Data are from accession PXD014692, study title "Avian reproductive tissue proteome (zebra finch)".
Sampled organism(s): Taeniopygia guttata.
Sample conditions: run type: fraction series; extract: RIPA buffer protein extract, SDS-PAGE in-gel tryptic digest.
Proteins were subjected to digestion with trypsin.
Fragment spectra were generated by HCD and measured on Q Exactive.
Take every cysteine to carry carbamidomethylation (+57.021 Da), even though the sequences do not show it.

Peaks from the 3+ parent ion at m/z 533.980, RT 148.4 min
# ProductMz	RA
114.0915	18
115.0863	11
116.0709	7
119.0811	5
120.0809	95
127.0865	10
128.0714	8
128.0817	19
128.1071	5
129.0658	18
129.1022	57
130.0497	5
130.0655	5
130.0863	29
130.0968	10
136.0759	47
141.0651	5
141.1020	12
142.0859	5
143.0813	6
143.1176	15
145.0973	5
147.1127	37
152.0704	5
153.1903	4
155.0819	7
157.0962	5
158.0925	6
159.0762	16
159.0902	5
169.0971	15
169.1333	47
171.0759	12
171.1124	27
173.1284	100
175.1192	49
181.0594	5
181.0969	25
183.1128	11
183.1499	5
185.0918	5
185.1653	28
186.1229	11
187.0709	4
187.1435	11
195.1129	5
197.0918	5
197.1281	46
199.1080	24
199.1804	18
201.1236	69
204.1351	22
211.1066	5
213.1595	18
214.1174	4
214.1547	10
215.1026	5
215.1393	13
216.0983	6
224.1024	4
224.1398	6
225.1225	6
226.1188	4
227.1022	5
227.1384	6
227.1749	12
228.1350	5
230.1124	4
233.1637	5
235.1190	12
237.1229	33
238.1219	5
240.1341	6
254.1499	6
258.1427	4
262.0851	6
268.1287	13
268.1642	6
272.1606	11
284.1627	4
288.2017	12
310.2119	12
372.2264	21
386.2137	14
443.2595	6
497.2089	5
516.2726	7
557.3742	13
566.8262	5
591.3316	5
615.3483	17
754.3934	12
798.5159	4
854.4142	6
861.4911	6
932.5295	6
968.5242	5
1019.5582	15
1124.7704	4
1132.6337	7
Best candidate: SLAPVLSAFVTKPNR [99%]
Modified residues: none; Matched intensity: 30%; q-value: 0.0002; Protein's organism: Taeniopygia guttata; Precursor neutral mass: 1598.918 Da; Residues whose order the peaks leave open: S1-L2, P4-V5, F9-V10, T11-K12, P13-N14
Identified fragments: y1 (175.1192), y3 (386.2137), y5 (615.3483), y7 (861.4911), y8 (932.5295), y9 (1019.5582), y10 (1132.6337), y10++ (566.8262), b2 (201.1236), b3 (272.1606), y1-NH3 (158.0925), b2-H2O (183.1128), b3-H2O (254.1499), a2 (173.1284), internal-APV (268.1642), internal-PVL (310.2119), immonium F (120.0809)